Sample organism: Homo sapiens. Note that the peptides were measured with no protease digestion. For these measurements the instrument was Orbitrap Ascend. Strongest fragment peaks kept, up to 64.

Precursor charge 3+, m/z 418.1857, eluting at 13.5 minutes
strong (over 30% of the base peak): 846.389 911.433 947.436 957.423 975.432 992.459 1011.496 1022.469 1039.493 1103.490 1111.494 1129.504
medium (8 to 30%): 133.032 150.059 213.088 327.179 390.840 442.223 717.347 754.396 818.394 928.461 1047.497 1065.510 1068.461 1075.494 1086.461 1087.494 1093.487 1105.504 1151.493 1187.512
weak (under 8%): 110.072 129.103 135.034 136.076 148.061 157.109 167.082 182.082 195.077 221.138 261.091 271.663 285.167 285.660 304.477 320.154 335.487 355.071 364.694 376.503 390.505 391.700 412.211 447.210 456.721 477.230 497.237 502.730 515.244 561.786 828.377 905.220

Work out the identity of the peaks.
y(1) 150.059 | b(3)^2 221.138 | y(2)-NH3 261.091 | b(2) 285.167 | b(4)^2 285.660 | b(5) 717.347 | a(6) 818.394 | b(6)-H2O 828.377 | b(6) 846.389 | b(7)-CH4SO 911.433 | a(7) 947.436 | b(7)-H2O 957.423 | b(7) 975.432 | b(8)-CH4SO 1039.493 | a(8) 1075.494 | b(8)-NH3 1086.461 | b(8) 1103.490

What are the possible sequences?
1. RQREM(+15.99)EEQM (99%)

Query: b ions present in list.
b2, b3, b4, b5, b6, b7 and b8.

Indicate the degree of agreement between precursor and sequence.
Using the theoretical m/z of 418.1851, one obtains an error of +1.3 ppm.